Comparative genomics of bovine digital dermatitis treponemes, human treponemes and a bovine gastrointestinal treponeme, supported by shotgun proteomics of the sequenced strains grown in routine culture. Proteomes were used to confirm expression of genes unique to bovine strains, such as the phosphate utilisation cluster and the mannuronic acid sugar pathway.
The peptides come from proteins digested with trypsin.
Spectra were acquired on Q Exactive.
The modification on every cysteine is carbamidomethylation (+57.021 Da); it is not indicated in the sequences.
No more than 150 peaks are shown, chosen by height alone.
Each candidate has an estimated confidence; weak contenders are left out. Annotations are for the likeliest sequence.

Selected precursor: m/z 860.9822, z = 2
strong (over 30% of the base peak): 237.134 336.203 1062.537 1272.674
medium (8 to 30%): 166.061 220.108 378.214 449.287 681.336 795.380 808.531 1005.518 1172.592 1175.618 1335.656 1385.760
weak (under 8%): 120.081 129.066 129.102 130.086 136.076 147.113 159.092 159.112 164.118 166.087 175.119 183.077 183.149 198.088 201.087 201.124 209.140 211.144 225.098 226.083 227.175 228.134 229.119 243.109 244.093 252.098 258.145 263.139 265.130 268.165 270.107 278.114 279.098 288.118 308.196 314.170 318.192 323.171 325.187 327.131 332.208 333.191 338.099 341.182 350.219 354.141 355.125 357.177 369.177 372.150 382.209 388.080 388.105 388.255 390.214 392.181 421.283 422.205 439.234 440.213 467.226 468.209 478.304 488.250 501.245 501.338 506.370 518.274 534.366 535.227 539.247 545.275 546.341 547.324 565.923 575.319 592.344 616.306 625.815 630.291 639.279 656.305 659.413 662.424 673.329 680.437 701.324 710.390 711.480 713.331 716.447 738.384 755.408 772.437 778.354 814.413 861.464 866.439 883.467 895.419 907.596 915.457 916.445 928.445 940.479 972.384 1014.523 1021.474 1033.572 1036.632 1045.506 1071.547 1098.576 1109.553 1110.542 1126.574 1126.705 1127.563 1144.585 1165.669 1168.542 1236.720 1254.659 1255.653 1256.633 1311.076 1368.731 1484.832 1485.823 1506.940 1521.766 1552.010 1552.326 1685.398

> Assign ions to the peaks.
  147.113 y1 +K
  333.191 y2 +W
  390.214 y3 +G
  518.274 y4 +Q
  681.336 y5 +Y
  795.380 y6 +N
  1005.518 y8 +PL
  1062.537 y9 +G
  1175.618 y10 +L
  1272.674 y11 +P
  1385.760 y12 +L
  1484.832 y13 +V
  237.134 b2 +VH
  336.203 b3 +V
  449.287 b4 +L
  546.341 b5 +P
  716.447 b7 +LG
  129.102 y1-H2O
  130.086 y1-NH3
  501.245 y4-NH3
  778.354 y6-NH3
  1045.506 y9-NH3
  1255.653 y11-NH3
  1368.731 y12-NH3
  318.192 b3-H2O
  209.140 a2
  183.149 LP-CO internal
  211.144 LP internal
  228.134 LN internal
  268.165 PLG internal
  278.114 NY internal
  325.187 PLN internal
  350.219 HVL internal
  382.209 GPLN internal
  478.304 PLGPL internal
  488.250 PLNY internal
  535.227 YQGW internal
  592.344 PLGPLN internal
  616.306 PLNYQ internal
  673.329 PLNYQG internal
  136.076 immonium Y
  159.092 immonium W
  1485.823 y13 iso1

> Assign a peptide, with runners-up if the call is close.
VHVLPLGPLNYQGWK
Probability: 99%
Could also be: none in contention
Probable co-eluting peptide: EASVYTGVTLAEYYR (2+, m/z 861.42): y1 175.119, b2 201.087, b3 288.118, y4 630.291, y5 701.324, y6 814.413, y7 915.457, y8 1014.523, y9 1071.547, y10 1172.592, y11 1335.656, y13 1521.766